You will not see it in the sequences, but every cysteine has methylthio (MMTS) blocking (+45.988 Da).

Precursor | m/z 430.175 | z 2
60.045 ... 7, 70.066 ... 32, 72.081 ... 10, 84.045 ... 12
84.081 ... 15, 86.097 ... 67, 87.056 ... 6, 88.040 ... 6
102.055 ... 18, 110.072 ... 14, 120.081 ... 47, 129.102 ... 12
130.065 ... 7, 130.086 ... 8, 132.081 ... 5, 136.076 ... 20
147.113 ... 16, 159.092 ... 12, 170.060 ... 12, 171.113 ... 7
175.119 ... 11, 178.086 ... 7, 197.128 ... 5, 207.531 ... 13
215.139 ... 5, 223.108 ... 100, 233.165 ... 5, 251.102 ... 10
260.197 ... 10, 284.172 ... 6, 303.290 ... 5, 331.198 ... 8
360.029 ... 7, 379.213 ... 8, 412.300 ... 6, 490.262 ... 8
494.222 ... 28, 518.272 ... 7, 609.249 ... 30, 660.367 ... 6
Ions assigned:
175.12: y1 +R
494.22: y4 +GLC
609.25: y5 +D
251.10: b2 +SY
60.05: a1
223.11: a2
171.11: int(GL)
86.10: immonium L/I
88.04: immonium D
136.08: immonium Y
First choice: SYDGLCR
Conf.: 85%
Other candidates: something unlisted (prob. 15%)
Modifications: only the fixed ones; Calculated mass: 858.3364 Da; Explained intensity: 46%; Bonds covered: 3 of 6; Order not fixed by the main ion series: S1-Y2, G4-C6

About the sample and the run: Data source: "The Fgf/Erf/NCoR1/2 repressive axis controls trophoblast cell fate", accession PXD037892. The sample was prepared from Mus musculus. Experimental condition: strain: TSGFP trophoblast stem cell line; material: trophoblast stem cells; genotype: Tbl1x-3xFlag overexpression; treatment: PD0325901; dose: 3 µM; extract: anti-FLAG co-immunoprecipitation of nuclear extract, on-bead digest; method: Q Exactive HF. The sample was digested using trypsin. The method of fragmentation was HCD.